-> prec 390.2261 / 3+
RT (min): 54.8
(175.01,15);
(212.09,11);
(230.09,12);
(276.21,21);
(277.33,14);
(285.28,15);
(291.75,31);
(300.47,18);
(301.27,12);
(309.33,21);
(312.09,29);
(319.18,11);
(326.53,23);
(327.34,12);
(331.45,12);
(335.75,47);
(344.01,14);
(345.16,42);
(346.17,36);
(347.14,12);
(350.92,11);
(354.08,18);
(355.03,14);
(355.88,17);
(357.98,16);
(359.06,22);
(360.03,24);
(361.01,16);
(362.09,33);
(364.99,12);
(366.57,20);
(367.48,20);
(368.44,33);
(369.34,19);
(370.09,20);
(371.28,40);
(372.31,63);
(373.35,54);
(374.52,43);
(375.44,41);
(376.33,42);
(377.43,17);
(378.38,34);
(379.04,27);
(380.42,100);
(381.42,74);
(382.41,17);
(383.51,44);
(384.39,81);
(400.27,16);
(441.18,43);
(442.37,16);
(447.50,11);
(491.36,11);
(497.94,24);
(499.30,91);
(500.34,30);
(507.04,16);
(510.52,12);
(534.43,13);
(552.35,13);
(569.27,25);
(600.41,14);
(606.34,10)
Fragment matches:
175.01,y1 +R
312.09,y2 +H
441.18,y3 +E
569.27,y4 +Q
285.28,y4(2+)
335.75,y5(2+) +T
400.27,b2 +(+229.16)-LG
499.30,b3 +V
600.41,b4 +T
364.99,b5(2+) +Q
497.94,b7(2+) +EH
372.31,a2
384.39,precursor-H2O(3+)
442.37,y3 isotope
500.34,b3 isotope
ID: (+229.16)-LGVTQEHR (prob. 99%)
Chemical formula: C47[13C]4H86N15[15N]O15 | Theoretical neutral mass: 1167.6563 Da | Mass error: +0.1 ppm | Explained intensity: 30% | Cleavages seen: 6 of 7 | Taxon: Synechococcus elongatus | Precursor neutral mass: 1167.656 Da | Order taken from the database: L1-G2

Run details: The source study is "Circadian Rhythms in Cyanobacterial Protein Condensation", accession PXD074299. This sample is of Synechococcus elongatus PCC 7942 = FACHB-805 origin. Recorded for this sample: strain: PCC 7942; time: dawn; extract: insoluble pellet fraction. The digest was prepared with trypsin. Instrument: Orbitrap Fusion Lumos, CID. Low-resolution MS/MS; allow 0.5 m/z on fragment masses.